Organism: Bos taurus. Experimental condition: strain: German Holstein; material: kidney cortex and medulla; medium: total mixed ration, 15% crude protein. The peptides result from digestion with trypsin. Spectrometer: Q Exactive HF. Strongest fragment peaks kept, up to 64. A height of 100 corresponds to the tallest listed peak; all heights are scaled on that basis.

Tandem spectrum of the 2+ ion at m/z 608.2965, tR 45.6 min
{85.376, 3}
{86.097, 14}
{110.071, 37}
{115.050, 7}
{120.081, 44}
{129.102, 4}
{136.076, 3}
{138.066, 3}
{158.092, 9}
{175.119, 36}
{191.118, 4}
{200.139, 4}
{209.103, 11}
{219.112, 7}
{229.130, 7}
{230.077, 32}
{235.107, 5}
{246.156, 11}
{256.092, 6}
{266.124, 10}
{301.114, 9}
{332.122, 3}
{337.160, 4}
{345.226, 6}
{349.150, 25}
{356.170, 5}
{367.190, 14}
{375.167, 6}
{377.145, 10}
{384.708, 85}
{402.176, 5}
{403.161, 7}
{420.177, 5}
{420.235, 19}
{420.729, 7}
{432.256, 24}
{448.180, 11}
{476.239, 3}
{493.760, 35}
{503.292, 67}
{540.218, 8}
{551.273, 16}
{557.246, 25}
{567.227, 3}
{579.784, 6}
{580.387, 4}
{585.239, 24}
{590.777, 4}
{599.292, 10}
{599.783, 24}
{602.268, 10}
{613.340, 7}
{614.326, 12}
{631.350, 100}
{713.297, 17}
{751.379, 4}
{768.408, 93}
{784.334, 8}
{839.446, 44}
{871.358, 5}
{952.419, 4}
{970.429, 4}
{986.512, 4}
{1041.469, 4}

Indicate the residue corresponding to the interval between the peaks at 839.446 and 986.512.
Gap 147.066: phenylalanine (F), residue mass 147.068.

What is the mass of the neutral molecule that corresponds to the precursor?
1214.578 Da, calculated as (m/z − 1.00728) × 2.

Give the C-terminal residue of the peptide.
Arginine, symbol R.

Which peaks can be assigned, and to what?
175.119 -> y1 +R, 246.156 -> y2 +A, 345.226 -> y3 +V, 432.256 -> y4 +S, 503.292 -> y5 +A, 631.350 -> y6 +Q, 768.408 -> y7 +H, 384.708 -> y7^2, 839.446 -> y8 +A, 986.512 -> y9 +F, 493.760 -> y9^2, 551.273 -> y10^2 +D, 579.784 -> y11^2 +G, 115.050 -> b2 +GG, 230.077 -> b3 +D, 377.145 -> b4 +F, 448.180 -> b5 +A, 585.239 -> b6 +H, 713.297 -> b7 +Q, 784.334 -> b8 +A, 871.358 -> b9 +S, 970.429 -> b10 +V, 1041.469 -> b11 +A, 158.092 -> y1-17, 229.130 -> y2-17, 613.340 -> y6-18, 614.326 -> y6-17, 751.379 -> y7-17, 567.227 -> b6-18, 952.419 -> b10-18, 349.150 -> a4, 557.246 -> a6, 599.292 -> p-18^2, 599.783 -> p-17^2, 191.118 -> internal FA-28, 209.103 -> internal AH, 219.112 -> internal FA, 266.124 -> internal HQ, 337.160 -> internal AHQ, 356.170 -> internal FAH, 110.071 -> Imm-H, 120.081 -> Imm-F

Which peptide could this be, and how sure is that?
- GGDFAHQASVAR (99%)

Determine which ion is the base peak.
Identity of m/z 631.350: y6 - the last 6 residues (QASVAR), charge 1+.

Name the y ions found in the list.
y1, y2, y3, y4, y5, y6, y7, y8, y9, y10 and y11.

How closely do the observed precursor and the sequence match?
Calculated m/z: 608.2969; error: -0.6 ppm.